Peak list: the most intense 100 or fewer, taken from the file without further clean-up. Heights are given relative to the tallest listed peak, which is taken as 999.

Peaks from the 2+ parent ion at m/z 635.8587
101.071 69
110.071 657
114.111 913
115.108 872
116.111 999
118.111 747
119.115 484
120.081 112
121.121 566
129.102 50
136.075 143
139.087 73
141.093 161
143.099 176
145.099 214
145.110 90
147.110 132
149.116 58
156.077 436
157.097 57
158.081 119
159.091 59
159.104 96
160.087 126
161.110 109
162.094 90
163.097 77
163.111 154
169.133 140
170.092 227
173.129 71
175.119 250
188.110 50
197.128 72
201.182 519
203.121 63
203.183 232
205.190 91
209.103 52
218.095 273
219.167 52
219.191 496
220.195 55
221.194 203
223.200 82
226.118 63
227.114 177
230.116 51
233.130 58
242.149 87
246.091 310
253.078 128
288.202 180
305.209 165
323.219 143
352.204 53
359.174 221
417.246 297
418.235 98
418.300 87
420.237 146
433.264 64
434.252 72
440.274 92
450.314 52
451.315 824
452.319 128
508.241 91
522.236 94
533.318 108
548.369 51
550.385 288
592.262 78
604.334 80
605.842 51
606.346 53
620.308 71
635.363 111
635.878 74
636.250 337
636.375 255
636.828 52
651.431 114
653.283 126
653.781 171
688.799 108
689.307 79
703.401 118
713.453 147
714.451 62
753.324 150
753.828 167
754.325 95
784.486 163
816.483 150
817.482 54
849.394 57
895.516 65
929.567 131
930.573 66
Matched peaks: Q immonium 101.071, reporter 114.111, reporter 115.108, reporter 116.111, reporter 118.111, reporter 119.115, reporter 121.121, Y immonium 136.075, a2 218.095, b2 246.091, b3 359.174, y1 451.315, y1 isotope 452.319, y2 550.385, y3 713.453, y3 isotope 714.451, y4 784.486, y5-NH3 895.516
Suggested sequence: NMLQAYVK[iTRAQ8plex]
Certainty: 0.99
Modifications: an iTRAQ 8-plex tag on K8
Formula: C50[13C]7H95N14[15N]O15S
Calculated mass: 1269.7058 Da
Matched intensity: 40%
Bond coverage: 6 of 7
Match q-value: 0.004
Protein match: NAD(+) ADP-ribosyltransferase (C7M84_003327, A0A3R7PNU5)
Observed mass: 1269.703 Da
Residues the ladder does not order: N1-M2

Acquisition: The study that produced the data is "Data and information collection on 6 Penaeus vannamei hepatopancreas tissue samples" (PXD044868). Species sampled: Penaeus vannamei. The peptides result from digestion with trypsin. Acquisition was done on Q Exactive HF.